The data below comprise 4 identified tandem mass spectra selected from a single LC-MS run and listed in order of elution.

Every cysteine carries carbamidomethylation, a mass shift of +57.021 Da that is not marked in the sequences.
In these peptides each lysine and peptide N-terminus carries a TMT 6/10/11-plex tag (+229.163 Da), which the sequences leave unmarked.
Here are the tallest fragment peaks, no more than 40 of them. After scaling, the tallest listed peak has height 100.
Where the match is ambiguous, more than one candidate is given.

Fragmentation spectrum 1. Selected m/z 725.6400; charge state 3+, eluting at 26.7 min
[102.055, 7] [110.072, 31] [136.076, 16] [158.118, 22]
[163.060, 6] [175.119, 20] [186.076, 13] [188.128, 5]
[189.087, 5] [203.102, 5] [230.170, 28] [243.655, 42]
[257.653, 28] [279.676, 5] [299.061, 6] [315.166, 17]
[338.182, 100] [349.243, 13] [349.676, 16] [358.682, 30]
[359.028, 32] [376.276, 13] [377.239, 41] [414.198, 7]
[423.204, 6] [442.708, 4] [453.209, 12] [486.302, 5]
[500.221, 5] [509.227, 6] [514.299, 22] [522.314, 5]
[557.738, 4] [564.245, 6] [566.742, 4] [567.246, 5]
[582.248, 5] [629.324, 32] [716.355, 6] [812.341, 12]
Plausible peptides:
  FHDSEGDDTEETEDYR isolated at M+1	99%
Calculated monoisotopic mass: 2172.8923 Da
Bond coverage: 12 of 15
Protein match: Bcl-2-associated transcription factor 1 (Bclaf1, Q8K019)
Ions assigned: 338.182 -> y2 | 377.239 -> b1 | 629.324 -> b3 | 110.072 -> imm. H | 358.682 -> b4^2 | 230.170 -> tag ion | 257.653 -> b2^2 | 514.299 -> b2 | 175.119 -> y1 | 315.166 -> b3^2 | 136.076 -> imm. Y | 349.676 -> b4-H2O^2 | 349.243 -> a1 | 453.209 -> y3 | 812.341 -> y6 | 414.198 -> b5-H2O^2 | 102.055 -> imm. E | 564.245 -> y4-H2O | 716.355 -> b4 | 509.227 -> b7^2 | 423.204 -> b5^2 | 486.302 -> a2 | 582.248 -> y4 | 500.221 -> b7-H2O^2 | 567.246 -> b8^2 iso1 | 557.738 -> b8-H2O^2 | 566.742 -> b8^2 | 442.708 -> b6-H2O^2

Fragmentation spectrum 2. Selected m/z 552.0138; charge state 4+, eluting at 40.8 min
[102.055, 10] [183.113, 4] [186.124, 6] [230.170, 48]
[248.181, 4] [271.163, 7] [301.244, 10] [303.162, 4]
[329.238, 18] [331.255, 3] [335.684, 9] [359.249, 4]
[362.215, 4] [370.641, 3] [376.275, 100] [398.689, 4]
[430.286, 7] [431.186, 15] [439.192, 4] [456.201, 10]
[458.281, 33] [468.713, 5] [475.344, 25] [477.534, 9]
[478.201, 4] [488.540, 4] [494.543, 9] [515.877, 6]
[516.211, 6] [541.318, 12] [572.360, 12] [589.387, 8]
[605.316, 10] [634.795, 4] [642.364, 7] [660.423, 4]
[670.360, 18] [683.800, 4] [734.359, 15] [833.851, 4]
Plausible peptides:
  VEM(ox)EVEVSEDDANVK + a calcium ion in place of two protons (+37.947 Da) (site open)	90%
Protein match: Myosin-binding protein C, slow-type (Mybpc1, A0A571BEN1)
Ions assigned: 376.275 -> y1 | 230.170 -> tag ion | 458.281 -> b2 | 475.344 -> y2 | 670.360 -> b4-CH4SO | 329.238 -> b1 | 734.359 -> b4 | 541.318 -> b3-CH4SO | 572.360 -> y3-NH3 | 456.201 -> y6-NH3^2 | 102.055 -> imm. E | 605.316 -> b3 | 301.244 -> a1 | 589.387 -> y3 | 430.286 -> a2 | 359.249 -> y1-NH3 | 660.423 -> y4

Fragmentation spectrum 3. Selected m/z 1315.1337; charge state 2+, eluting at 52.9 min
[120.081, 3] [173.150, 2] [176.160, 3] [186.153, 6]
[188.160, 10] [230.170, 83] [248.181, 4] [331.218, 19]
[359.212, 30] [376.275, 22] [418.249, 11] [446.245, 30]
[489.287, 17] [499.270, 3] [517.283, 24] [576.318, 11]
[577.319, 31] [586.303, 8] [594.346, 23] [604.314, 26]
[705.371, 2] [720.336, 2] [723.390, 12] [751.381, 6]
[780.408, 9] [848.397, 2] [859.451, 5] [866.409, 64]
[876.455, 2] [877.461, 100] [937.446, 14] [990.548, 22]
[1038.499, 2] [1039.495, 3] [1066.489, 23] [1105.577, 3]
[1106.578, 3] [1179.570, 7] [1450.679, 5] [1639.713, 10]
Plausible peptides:
  ESASFDAEISEEDIPGEW(diox)K	90%
Calculated monoisotopic mass: 2628.2485 Da
Bond coverage: 16 of 18
Protein match: Titin (Ttn, A2ASS6)
Ions assigned: 877.461 -> y5 | 230.170 -> tag ion | 866.409 -> b6 | 577.319 -> y2-NH3 | 359.212 -> b1 | 446.245 -> b2 | 604.314 -> b4 | 517.283 -> b3 | 594.346 -> y2 | 1066.489 -> b8 | 376.275 -> y1 | 990.548 -> y6 | 331.218 -> a1 | 489.287 -> a3 | 937.446 -> b7 | 723.390 -> y3 | 576.318 -> a4 | 418.249 -> a2 | 1639.713 -> b13 | 780.408 -> y4 | 586.303 -> b4-H2O | 1179.570 -> b9 | 751.381 -> b5 | 859.451 -> y5-H2O | 1450.679 -> y10 | 120.081 -> imm. F | 1039.495 -> a8 iso1 | 1106.578 -> y7 iso1 | 1105.577 -> y7 | 499.270 -> b3-H2O | 705.371 -> y3-H2O | 1038.499 -> a8 | 848.397 -> b6-H2O

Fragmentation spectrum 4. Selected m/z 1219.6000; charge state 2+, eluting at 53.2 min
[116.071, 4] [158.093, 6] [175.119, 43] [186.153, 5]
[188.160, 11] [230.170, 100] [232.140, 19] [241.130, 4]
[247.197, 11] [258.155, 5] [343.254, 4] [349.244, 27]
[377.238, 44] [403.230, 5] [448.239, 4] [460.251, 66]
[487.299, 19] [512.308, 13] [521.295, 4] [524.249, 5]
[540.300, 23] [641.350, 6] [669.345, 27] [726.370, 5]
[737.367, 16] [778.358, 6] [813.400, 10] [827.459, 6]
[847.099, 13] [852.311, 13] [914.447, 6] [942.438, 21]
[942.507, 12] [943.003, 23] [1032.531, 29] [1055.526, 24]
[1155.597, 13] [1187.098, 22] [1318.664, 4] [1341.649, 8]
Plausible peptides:
  FYEGSELVADSGVTIDTTM(ox)R isolated at M+2	90%
Calculated monoisotopic mass: 2435.1729 Da
Bond coverage: 9 of 19
Protein match: Thrombospondin-4 (Thbs4, Q9Z1T2)
Ions assigned: 230.170 -> tag ion | 460.251 -> y4-CH4SO | 377.238 -> b1 | 175.119 -> y1 | 1032.531 -> y10-CH4SO | 349.244 -> a1 | 669.345 -> b3 | 1055.526 -> b7 | 540.300 -> b2 | 942.438 -> b6 | 512.308 -> a2 | 813.400 -> b5 | 914.447 -> a6 | 158.093 -> y1-NH3 | 641.350 -> a3 | 726.370 -> b4 | 524.249 -> y4 | 258.155 -> y2-CH4SO

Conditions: The sample is from Mus musculus. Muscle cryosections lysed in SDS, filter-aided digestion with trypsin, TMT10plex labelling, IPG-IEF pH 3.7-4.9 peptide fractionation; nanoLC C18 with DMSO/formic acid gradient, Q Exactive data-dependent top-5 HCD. Sample conditions: strain: C57BL/6 background; material: tibialis anterior muscle; health: mixed: healthy and Duchenne muscular dystrophy models; multiplexed genotypes: wild type, mdx, mdx52 (3 mice each); fraction: IEF fraction 06. Peptides were produced with trypsin as the protease. Acquired on Q Exactive with HCD.